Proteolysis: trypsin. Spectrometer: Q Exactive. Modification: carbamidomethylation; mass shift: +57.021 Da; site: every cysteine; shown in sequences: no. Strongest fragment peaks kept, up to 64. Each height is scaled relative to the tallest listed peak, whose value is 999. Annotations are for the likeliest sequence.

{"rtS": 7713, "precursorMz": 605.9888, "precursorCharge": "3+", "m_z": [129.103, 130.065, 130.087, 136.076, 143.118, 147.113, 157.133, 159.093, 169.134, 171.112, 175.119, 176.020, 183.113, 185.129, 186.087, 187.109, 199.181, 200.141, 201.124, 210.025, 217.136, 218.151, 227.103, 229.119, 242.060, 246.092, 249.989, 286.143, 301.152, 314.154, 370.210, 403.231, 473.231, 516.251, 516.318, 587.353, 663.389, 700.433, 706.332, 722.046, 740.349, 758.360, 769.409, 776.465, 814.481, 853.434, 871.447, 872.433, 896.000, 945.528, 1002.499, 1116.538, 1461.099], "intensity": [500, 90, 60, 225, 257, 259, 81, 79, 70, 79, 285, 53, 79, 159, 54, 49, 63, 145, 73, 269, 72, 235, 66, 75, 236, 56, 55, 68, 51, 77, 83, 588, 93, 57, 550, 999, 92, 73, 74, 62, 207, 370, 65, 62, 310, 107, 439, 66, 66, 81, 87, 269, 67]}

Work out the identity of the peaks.
147.113 is y1 +K | 218.151 is y2 +A | 403.231 is y4 +GQ | 516.318 is y5 +L | 587.353 is y6 +A | 700.433 is y7 +I | 814.481 is y8 +N | 945.528 is y9 +M | 229.119 is b2 +ID | 286.143 is b3 +G | 758.360 is b7 | 871.447 is b8 +I | 1002.499 is b9 +M | 1116.538 is b10 +N | 129.103 is y1-H2O | 130.087 is y1-NH3 | 200.141 is y2-H2O | 740.349 is b7-H2O | 853.434 is b8-H2O | 201.124 is a2 | 143.118 is int GI-CO | 157.133 is int IA-CO | 171.112 is int GI | 185.129 is int IA | 186.087 is int GQ | 246.092 is int MN | 370.210 is int ALGQ

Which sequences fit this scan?
- IDGITEEIMNIALGQAK (0.99)

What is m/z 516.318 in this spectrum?
m/z 516.318, ion y5, the last 5 residues (LGQAK), charge 1+.

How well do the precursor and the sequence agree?
-0.1 ppm, based on a calculated m/z of 605.9889.